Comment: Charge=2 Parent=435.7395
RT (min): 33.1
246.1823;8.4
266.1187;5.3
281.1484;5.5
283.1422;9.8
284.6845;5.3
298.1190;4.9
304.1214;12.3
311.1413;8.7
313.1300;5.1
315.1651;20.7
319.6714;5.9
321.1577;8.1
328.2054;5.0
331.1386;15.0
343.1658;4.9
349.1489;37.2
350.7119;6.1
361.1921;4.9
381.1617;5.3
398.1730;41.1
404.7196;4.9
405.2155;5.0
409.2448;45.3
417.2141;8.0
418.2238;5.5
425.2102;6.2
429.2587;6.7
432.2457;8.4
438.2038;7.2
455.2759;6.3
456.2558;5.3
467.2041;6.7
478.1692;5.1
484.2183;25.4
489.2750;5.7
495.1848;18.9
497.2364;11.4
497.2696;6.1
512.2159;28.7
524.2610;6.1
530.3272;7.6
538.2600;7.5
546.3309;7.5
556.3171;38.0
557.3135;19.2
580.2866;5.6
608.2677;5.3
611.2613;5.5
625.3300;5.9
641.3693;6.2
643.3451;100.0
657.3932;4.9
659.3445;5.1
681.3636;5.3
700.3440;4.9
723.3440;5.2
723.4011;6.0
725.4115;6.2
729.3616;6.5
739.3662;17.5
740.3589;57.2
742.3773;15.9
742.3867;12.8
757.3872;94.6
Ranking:
- LNSFYVK 98%
Modified residues: none
Bonds covered: 5 of 6
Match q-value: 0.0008
Measured neutral mass: 869.464 Da
Residues the ladder does not order: V6-K7
Annotation: y2 at 246.1823; y3 at 409.2448; y4 at 556.3171; y5 at 643.3451; y6 at 757.3872; b3 at 315.1651; y5-H2O at 625.3300; y6-H2O at 739.3662; y6-NH3 at 740.3589; b5-NH3 at 608.2677; FY-CO internal at 283.1422; FY internal at 311.1413; NSF-H2O internal at 331.1386; NSF internal at 349.1489; SFY internal at 398.1730; SFYV internal at 497.2364; NSFY internal at 512.2159

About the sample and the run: The sample was prepared from Phocaeicola dorei CL02T00C15. The study asks how Bacteroides species change Clostridioides difficile toxin expression in mixed biofilms. Proteomics compares Phocaeicola (Bacteroides) dorei biofilms grown alone with biofilms co-cultured with C. difficile, three biological replicates each. Sample conditions: strain: CL02T00C15; medium: SAB+ broth. The peptides result from digestion with trypsin. What were the spectra measured on? timsTOF Pro.